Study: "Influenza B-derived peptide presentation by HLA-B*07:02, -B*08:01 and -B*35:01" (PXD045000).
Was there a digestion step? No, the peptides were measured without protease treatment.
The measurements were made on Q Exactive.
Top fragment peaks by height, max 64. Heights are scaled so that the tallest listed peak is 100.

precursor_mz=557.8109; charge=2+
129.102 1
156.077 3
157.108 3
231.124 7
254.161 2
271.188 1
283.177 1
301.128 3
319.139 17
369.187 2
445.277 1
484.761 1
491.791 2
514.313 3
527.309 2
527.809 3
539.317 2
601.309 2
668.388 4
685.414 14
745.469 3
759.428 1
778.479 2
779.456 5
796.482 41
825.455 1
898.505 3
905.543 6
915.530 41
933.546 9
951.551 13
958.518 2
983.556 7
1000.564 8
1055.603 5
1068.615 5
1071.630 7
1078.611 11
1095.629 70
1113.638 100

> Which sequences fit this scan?
RPIFPGKHY
Estimated confidence: very strong

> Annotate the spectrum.
mz,ion
254.16,b2
283.18,PGK internal
301.13,y2-H2O
319.14,y2
514.31,b4
601.31,y5
668.39,b6
778.48,b7-H2O
779.46,b7-NH3
796.48,b7
905.54,a8
915.53,b8-H2O
933.55,b8
958.52,y8

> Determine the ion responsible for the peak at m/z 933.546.
That peak, m/z 933.546, is b8: the first 8 residues (RPIFPGKH), charge 1+.

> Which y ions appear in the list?
y2, y5 and y8.

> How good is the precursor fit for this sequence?
Calculated m/z 557.8115 implies an error of -1.0 ppm.

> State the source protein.
Mitogen-activated protein kinase 1 (MAPK1, P28482), residues 225 to 233; number of other genes with the same peptide: 1.